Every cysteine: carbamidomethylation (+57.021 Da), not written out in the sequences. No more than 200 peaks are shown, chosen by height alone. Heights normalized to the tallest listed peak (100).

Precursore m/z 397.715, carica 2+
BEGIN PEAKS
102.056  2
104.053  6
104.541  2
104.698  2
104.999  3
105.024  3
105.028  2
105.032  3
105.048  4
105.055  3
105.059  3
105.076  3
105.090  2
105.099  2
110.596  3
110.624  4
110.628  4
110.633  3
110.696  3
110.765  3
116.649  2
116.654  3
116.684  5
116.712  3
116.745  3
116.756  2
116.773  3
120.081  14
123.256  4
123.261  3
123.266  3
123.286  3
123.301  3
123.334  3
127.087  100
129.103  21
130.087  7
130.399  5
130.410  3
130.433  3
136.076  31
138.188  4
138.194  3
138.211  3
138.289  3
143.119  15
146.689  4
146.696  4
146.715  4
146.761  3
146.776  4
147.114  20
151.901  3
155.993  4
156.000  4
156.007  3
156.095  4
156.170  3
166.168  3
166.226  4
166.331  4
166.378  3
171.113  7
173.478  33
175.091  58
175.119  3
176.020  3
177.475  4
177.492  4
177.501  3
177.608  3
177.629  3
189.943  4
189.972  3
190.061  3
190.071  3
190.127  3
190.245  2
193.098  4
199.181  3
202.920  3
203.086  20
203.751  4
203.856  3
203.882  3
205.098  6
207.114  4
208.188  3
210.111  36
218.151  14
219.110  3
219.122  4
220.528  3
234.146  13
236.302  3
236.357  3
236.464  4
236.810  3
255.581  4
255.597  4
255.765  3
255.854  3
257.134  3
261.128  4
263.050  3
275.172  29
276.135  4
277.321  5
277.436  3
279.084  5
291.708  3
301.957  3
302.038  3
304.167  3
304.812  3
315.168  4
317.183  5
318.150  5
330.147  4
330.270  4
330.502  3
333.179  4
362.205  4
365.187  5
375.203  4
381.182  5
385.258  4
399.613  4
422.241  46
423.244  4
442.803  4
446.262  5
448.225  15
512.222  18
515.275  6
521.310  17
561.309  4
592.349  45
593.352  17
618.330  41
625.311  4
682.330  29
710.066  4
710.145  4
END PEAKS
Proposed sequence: AMAVFGAK
Probability: 99%
Monoisotopic mass: 793.4156 Da
Cleavages seen: 6 of 7
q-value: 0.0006
Protein: Periplasmic [NiFe] hydrogenase large subunit (hynA-1, Q72AS0)
Location: 224-231
Precursor neutral mass: 793.415 Da
Order not fixed by the main ion series: A1-M2
Peak identities: 147.114 (y1), 218.151 (y2), 275.172 (y3), 422.241 (y4), 521.310 (y5), 592.349 (y6), 203.086 (b2), 129.103 (y1-H2O), 130.087 (y1-NH3), 175.091 (a2), 276.135 (internal FGA), 304.167 (internal VFG), 375.203 (internal AVFG), 104.053 (imm(M)), 120.081 (imm(F)), 423.244 (y4 isotope), 593.352 (y6 isotope)
Another precursor seems to contribute: LGIM[+15.9949]MSK [z=2] - 171.113 (b2), 234.146 (y2), 365.187 (y3), 512.222 (y4), 625.311 (y5), 682.330 (y6)

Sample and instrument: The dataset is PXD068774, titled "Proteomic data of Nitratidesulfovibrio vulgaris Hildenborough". Sample organism: Nitratidesulfovibrio vulgaris str. Hildenborough. Recorded for this sample: strain: Hildenborough DSM 644; material: whole cell pellet; treatment: no sulfamethoxazole; dose: 0 µM; medium: hydrogen, acetate, sulfate; time: day 31, late stationary phase; extract: tryptic digest of crude extract. Proteolysis was carried out with trypsin. Precursors were fragmented using HCD; instrument: Orbitrap Fusion.